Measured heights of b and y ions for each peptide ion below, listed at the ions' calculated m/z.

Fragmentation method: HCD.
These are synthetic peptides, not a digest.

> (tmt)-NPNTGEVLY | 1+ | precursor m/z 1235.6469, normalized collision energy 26
1054.573 (I=100) <b8>
941.489 (I=81) <b7>
842.421 (I=55) <b6>
892.441 (I=51) <y8>
344.213 (I=36) <b1>
656.357 (I=22) <b4>
555.309 (I=12) <b3>
713.378 (I=7) <b5>
441.266 (I=4) <b2>

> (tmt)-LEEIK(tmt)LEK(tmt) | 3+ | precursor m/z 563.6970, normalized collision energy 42
376.276 (I=100) <y1>
601.339 (I=59) <b3>
343.254 (I=55) <b1>
618.402 (I=45) <y3>
472.297 (I=39) <b2>
505.318 (I=39) <y2>
544.876 (I=29) <y5 2+>
536.344 (I=26) <b5 2+>
673.918 (I=26) <y7 2+>
714.424 (I=26) <b4>
488.334 (I=19) <y4 2+>
609.397 (I=19) <y6 2+>
657.408 (I=18) <b7 2+>
975.660 (I=11) <y4>
592.886 (I=10) <b6 2+>

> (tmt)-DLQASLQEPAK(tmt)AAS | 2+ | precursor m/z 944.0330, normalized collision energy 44
345.197 (I=100) <b1>
586.340 (I=39) <b3>
458.281 (I=31) <b2>
744.409 (I=19) <b5>
657.377 (I=18) <b4>
773.472 (I=11) <y6>
605.382 (I=6) <y4>
857.493 (I=5) <b6>
985.552 (I=5) <b7>
1114.594 (I=3) <b8>
676.419 (I=2) <y5>
902.514 (I=1) <y7>

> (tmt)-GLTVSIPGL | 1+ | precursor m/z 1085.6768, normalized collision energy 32
687.424 (I=100) <b5>
800.508 (I=42) <b6>
600.392 (I=30) <b4>
501.323 (I=21) <b3>
400.276 (I=9) <b2>
286.176 (I=6) <y3>
287.192 (I=3) <b1>
954.582 (I=2) <b8>